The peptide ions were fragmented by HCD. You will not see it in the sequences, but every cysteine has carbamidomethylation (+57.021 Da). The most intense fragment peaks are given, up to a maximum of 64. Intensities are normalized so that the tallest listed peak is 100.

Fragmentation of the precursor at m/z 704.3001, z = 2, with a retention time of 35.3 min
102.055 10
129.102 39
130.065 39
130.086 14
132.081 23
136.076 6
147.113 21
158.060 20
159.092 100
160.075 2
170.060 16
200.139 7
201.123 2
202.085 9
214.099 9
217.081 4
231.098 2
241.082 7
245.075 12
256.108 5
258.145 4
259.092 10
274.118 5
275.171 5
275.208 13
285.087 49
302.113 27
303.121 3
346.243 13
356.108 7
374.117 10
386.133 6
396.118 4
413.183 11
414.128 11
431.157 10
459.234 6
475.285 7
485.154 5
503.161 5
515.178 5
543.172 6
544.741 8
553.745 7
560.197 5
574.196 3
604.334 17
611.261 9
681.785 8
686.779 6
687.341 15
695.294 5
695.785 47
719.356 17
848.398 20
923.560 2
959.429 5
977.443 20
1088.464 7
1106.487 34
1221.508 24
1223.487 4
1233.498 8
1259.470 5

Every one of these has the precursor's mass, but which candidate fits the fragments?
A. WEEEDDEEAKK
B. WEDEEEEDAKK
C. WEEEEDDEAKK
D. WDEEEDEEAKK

WDEEEDEEAKK, option D. Matched ions (b and y): 8 for A, 10 for B, 6 for C and 15 for D.

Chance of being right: 99%
Peak identities: 102.055 (Imm-E); 129.102 (y1-18); 130.086 (y1-17); 147.113 (y1); 159.092 (Imm-W); 200.139 (AK internal); 217.081 (DE-28 internal); 231.098 (EE-28 internal); 241.082 (EE-18 internal); 245.075 (DE internal); 259.092 (EE internal); 274.118 (a2); 275.208 (y2); 302.113 (b2); 346.243 (y3); 356.108 (DEE-18 internal); 374.117 (DEE internal); 431.157 (b3); 475.285 (y4); 503.161 (DEEE internal); 544.741 (y9-18^2+); 553.745 (y9^2+); 560.197 (b4); 604.334 (y5); 611.261 (y10^2+); 695.294 (precursor-18^2+); 695.785 (precursor-17^2+); 719.356 (y6); 848.398 (y7); 959.429 (y8-18); 977.443 (y8); 1088.464 (y9-18); 1106.487 (y9); 1221.508 (y10)